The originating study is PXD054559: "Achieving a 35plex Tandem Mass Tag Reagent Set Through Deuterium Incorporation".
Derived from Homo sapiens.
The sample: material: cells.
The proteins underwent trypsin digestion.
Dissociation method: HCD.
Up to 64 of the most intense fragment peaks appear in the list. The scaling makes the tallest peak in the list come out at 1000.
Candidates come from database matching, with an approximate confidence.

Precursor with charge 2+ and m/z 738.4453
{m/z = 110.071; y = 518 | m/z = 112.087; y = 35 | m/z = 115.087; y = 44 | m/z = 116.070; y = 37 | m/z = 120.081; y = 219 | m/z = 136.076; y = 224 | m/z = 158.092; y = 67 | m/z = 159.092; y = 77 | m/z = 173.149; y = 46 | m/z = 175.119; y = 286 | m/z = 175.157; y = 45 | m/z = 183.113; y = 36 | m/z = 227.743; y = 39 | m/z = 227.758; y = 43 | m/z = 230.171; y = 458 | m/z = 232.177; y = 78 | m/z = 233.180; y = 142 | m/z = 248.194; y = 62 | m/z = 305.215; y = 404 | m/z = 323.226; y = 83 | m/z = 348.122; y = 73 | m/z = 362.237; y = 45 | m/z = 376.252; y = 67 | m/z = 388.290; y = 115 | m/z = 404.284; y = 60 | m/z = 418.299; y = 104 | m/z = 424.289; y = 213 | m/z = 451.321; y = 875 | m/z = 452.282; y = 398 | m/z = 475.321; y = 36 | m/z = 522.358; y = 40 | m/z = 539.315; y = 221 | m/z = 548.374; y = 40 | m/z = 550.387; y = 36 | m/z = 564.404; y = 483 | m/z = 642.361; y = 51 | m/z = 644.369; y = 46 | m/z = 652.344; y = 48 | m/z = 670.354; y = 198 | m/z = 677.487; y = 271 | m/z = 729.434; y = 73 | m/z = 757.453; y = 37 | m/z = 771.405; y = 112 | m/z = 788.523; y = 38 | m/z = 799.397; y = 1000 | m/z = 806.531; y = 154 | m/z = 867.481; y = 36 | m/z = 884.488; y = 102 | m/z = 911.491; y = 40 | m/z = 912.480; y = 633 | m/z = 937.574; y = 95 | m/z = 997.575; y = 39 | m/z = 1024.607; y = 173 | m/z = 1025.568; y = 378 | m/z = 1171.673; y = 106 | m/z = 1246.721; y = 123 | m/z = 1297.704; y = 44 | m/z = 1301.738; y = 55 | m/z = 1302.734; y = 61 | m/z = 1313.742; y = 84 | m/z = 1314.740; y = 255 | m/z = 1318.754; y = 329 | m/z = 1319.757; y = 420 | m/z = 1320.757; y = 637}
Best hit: [TMTpro]-FSMEILK[TMTpro]
Est. probability: 90%
Not ruled out: [TMTpro]-FSMELLK[TMTpro] (10%)
Modifications: a TMTpro tag on the N-terminus and a TMTpro tag on K7
Chemical formula: C56[13C]14H116N10[15N]4O17S
Theoretical neutral mass: 1474.8715 Da
Mass error: +3.1 ppm
Cleavages seen: 6 of 6
Measured neutral mass: 1474.876 Da
Annotation for the leading candidate: b4 799.397, y1 451.321, b5 912.480, y2 564.404, cleaved tag 305.215, b1 452.282, b6 1025.568, y3 677.487, b2 539.315, imm F 120.081, a1 424.289, b3 670.354, y6 1024.607, y4 806.531, a4 771.405, a5 884.488, y5 937.574, int. SME 348.122, precursor-H2O 2+ 729.434, a3 642.361, b3-H2O 652.344, a6 997.575, y4-H2O 788.523